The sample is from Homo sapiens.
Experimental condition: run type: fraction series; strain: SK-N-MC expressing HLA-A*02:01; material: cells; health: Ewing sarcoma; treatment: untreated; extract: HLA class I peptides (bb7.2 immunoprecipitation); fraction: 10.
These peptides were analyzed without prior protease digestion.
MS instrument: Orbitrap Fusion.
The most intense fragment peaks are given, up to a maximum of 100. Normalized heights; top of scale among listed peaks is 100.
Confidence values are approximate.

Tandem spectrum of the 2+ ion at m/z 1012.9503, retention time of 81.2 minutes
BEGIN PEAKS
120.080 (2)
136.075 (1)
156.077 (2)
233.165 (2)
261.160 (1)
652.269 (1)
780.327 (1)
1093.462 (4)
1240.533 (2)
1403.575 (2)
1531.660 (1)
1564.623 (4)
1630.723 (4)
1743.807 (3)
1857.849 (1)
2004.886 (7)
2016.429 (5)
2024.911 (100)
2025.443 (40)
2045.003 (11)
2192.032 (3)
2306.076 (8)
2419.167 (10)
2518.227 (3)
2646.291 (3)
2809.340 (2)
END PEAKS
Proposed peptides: {"FLLSPSDQEM(ox)NEDFSLH": "low"}
Precursor neutral mass: 2023.886 Da
Peak labels: 120.08 -> immonium F | 156.08 -> y1+ | 233.17 -> a2+ | 261.16 -> b2+ | 1403.58 -> y12-CH4SO+ | 1564.62 -> y13+